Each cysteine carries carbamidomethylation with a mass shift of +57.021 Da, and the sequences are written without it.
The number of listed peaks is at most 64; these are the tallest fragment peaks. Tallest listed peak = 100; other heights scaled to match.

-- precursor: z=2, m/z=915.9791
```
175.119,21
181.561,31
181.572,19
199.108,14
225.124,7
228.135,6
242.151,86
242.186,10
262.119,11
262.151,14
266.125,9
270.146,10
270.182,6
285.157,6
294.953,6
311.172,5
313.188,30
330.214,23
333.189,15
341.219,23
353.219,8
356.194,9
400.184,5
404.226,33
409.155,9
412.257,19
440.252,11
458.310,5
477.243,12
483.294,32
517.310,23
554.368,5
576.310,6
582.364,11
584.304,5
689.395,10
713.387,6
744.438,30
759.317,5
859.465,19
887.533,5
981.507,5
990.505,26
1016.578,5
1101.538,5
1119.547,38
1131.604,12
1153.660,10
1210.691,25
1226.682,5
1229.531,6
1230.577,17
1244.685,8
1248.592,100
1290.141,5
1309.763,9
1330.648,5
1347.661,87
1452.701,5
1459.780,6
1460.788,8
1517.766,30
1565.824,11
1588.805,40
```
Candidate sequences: unidentified
Neutral mass: 1829.944 Da

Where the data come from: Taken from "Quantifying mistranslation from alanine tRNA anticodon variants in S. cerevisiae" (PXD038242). This one is from Saccharomyces cerevisiae. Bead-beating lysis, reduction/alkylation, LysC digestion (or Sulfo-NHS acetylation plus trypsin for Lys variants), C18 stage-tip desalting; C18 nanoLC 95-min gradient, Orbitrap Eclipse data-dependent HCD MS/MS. Sample conditions: material: cells; medium: medium lacking leucine and uracil. Proteins were proteolysed with trypsin. Spectra from Orbitrap Eclipse, fragmentation method HCD.